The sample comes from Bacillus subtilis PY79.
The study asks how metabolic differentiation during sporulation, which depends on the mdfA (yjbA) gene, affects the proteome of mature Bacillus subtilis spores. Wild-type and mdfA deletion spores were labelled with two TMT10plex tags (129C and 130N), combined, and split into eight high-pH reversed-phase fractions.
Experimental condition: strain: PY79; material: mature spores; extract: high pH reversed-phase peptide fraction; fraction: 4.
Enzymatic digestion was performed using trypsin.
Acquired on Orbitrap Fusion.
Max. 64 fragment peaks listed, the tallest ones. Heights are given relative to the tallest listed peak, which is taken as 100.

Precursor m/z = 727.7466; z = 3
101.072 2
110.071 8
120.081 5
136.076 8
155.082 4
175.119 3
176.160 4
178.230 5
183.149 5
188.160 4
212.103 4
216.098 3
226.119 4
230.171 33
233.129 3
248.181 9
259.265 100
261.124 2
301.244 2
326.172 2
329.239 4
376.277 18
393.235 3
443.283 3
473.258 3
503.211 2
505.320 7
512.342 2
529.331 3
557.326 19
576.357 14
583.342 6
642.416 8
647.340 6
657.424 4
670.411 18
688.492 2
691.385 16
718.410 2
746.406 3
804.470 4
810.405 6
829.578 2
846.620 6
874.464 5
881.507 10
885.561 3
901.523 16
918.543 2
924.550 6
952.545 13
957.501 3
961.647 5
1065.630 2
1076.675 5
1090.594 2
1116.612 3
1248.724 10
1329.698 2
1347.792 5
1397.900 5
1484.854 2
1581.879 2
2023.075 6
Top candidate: [TMT6plex]-VNNIGPGAINTPIN[Deamidated]AEK[TMT6plex] (high)
Theoretical neutral mass: 2180.2207 Da
Precursor error: -1.2 ppm
Explained intensity: 44%
Cleavages seen: 13 of 16
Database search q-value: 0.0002
Precursor neutral mass: 2180.218 Da
Order taken from the database: G5-G7, N10-T11
Identified fragments: 376.277 is y1 | 505.320 is y2 | 576.357 is y3 | 691.385 is y4 | 804.470 is y5 | 901.523 is y6 | 1116.612 is y8 | 329.239 is b1 | 443.283 is b2 | 557.326 is b3 | 670.411 is b4 | 881.507 is b7 | 952.545 is b8 | 1065.630 is b9 | 301.244 is a1 | 529.331 is a3 | 642.416 is a4 | 924.550 is a8 | 212.103 is internal GPG | 226.119 is internal PGA | 326.172 is internal PIN[Deamidated] | 230.171 is cleaved tag